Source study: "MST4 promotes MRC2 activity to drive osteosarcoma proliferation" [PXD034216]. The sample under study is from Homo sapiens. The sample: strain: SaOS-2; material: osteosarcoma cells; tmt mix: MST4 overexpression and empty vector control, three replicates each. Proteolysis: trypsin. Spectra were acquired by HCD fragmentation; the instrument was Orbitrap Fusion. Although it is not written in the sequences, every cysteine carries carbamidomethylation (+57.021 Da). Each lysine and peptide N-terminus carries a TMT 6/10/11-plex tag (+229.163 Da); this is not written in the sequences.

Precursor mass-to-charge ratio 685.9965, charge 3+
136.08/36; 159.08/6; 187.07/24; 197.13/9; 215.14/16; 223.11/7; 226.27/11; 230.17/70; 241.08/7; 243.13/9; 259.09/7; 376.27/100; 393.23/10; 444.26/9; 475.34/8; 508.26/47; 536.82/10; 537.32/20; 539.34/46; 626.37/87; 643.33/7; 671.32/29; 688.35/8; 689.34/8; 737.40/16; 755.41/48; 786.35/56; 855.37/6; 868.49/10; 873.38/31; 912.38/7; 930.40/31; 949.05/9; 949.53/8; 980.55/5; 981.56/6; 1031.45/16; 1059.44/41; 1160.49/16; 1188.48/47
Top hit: YDYN(deam)SGEELESYK (prob. 0.99)
PTMs: deamidation on N4 | Elemental formula: C86[13C]8H136N16[15N]2O33 | Theoretical neutral mass: 2054.9726 Da | Precursor mass error: -2.4 ppm | Share of listed intensity explained: 88% | Bond coverage: 12 of 12 | Protein match: Serine-threonine kinase receptor-associated protein (STRAP, Q9Y3F4) | Location: 250-262 | Order taken from the database: none
Labelled peaks: 376.27: y1; 539.34: y2; 626.37: y3; 755.41: y4; 868.49: y5; 393.23: b1; 508.26: b2; 671.32: b3; 786.35: b4; 873.38: b5; 930.40: b6; 1059.44: b7; 1188.48: b8; 737.40: y4-18; 855.37: b5-18; 912.38: b6-18; 643.33: a3; 1031.45: a7; 1160.49: a8; 159.08: GE-28 internal; 187.07: GE internal; 215.14: EL-28 internal; 241.08: EE-18 internal; 243.13: EL internal; 259.09: EE internal; 136.08: Y immonium; 230.17: tag ion